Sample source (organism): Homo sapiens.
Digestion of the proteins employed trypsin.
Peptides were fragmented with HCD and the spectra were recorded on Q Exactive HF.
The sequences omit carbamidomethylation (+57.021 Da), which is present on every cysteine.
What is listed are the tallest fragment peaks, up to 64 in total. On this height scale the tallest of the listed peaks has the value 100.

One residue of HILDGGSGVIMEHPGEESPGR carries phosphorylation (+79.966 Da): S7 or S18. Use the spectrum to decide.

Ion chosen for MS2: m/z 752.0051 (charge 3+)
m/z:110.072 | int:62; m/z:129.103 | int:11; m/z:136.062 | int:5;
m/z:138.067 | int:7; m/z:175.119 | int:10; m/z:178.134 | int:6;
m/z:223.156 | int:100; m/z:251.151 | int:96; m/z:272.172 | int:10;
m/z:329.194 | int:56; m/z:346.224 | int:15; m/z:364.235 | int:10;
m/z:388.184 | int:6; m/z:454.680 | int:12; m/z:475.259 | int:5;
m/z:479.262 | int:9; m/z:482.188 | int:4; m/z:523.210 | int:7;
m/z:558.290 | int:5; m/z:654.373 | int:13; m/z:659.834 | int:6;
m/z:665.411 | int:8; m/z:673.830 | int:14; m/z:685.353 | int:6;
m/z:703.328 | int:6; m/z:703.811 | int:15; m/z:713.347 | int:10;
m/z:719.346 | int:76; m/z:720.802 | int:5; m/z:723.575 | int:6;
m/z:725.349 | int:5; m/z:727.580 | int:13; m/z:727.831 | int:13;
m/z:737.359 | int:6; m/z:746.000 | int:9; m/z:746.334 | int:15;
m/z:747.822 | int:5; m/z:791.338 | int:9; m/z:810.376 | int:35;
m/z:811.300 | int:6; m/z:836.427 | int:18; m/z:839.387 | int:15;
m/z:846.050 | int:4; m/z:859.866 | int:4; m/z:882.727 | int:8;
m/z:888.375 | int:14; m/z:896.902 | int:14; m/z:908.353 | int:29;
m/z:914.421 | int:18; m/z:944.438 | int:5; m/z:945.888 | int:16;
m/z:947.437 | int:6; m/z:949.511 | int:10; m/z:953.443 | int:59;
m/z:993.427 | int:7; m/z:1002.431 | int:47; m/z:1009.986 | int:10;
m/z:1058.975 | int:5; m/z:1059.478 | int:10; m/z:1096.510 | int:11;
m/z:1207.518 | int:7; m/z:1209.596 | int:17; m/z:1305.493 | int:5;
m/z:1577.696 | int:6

With the modification at S18, the peptide reads HILDGGSGVIMEHPGEES[Phospho]PGR. What is seen for b9 at 836.427, y8 at 908.353 and b12 at 1209.596 fits S18 and does not fit S7.

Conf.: almost certain, 99%
Peaks accounted for: 110.072 [immonium H], 175.119 [y1], 223.156 [a2], 251.151 [b2], 329.194 [y3], 346.224 [b3-H2O], 364.235 [b3], 454.680 [y8^2], 475.259 [b10^2], 479.262 [b4], 523.210 [y9^2], 673.830 [b13^2], 713.347 [b14-H2O^2], 719.346 [precursor-H3PO4^3], 737.359 [b8], 746.000 [precursor-H2O^3], 746.334 [precursor-NH3^3], 810.376 [y8-H3PO4], 811.300 [y7], 836.427 [b9], 839.387 [y17-H3PO4^2], 859.866 [y16^2], 888.375 [y17^2], 896.902 [y18-H3PO4^2], 908.353 [y8], 914.421 [b18-H3PO4^2], 945.888 [y18^2], 947.437 [y9-H3PO4], 949.511 [b10], 953.443 [y19-H3PO4^2], 993.427 [y19-H2O^2], 1002.431 [y19^2], 1009.986 [y20-H3PO4^2], 1058.975 [y20^2], 1059.478 [y20^2 isotope], 1207.518 [y11-H3PO4], 1209.596 [b12], 1305.493 [y11]